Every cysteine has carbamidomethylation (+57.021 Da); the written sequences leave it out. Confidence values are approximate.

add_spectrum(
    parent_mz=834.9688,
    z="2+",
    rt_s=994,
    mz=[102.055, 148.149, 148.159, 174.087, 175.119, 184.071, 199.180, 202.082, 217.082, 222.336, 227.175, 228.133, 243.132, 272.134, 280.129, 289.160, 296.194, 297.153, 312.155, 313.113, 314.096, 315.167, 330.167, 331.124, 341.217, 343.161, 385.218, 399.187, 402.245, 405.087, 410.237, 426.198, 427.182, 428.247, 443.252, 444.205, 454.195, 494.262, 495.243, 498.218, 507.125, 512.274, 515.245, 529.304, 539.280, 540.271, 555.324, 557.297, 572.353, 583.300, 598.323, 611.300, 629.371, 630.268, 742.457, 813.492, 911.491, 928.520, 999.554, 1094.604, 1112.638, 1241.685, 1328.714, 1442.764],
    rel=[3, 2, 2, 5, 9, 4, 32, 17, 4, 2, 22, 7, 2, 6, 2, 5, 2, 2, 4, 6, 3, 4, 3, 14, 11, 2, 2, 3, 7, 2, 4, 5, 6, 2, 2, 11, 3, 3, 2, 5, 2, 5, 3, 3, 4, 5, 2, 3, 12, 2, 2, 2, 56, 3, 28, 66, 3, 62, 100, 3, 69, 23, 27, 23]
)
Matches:
1. LLNSELADALGGLLNR, 99%
Modifications: none; Formula: C72H125N21O24; Precursor mass error: +1.4 ppm; Share of listed intensity explained: 90%; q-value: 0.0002
Identified fragments: 102.055: imm. E, 174.087: int(NS-CO), 175.119: y1, 184.071: int(NS-H2O), 199.180: a2, 202.082: int(NS), 217.082: int(SE), 227.175: b2, 228.133: int(LN), 243.132: int(EL), 272.134: y2-NH3, 289.160: y2, 297.153: int(LNS-H2O), 312.155: int(SEL-H2O), 313.113: int(NSE-H2O), 315.167: int(LNS), 330.167: int(SEL), 331.124: int(NSE), 341.217: b3, 385.218: y3-NH3, 402.245: y3, 410.237: b4-H2O, 428.247: b4, 444.205: int(LNSE), 539.280: b5-H2O, 540.271: b5-NH3, 555.324: y5-NH3, 557.297: b5, 572.353: y5, 629.371: y6, 742.457: y7, 813.492: y8, 911.491: y9-NH3, 928.520: y9, 999.554: y10, 1112.638: y11, 1241.685: y12, 1328.714: y13, 1442.764: y14

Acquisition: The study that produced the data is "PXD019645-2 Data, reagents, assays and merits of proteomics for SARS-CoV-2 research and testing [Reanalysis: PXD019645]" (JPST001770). Cell line proteomes, deep-scale with peptide fractionation; LC-MS/MS on an Orbitrap Fusion Lumos; reanalysed with MaxQuant. enzyme=trypsin. Instrument = Orbitrap Fusion Lumos.